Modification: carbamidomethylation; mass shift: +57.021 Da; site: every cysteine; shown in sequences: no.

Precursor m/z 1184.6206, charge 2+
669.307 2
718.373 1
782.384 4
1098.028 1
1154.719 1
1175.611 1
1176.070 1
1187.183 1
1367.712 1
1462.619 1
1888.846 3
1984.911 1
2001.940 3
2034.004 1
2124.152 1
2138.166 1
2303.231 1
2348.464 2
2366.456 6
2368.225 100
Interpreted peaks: 669.307 [b6], 782.384 [b7], 2034.004 [b20-18], 1175.611 [parent-18^2], 2368.225 [parent]
Proposed sequence: HLVM(ox)GDIPAAVNAFQEAASLLGK
Posterior probability: 60%
Other candidates: none of these, probability 40%
Observed mass: 2367.227 Da

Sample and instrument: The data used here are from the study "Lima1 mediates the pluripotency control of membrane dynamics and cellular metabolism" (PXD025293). The sample was sourced from Mus musculus. Sample conditions: treatment: proximity-dependent biotinylation of Lima1 interactors; extract: anti-biotin antibody enrichment of biotinylated peptides. The digestion used trypsin. Instrument for these spectra: timsTOF Pro. Peaks come from MaxQuant's processed lists, in which most multiply charged fragments are given as 1+.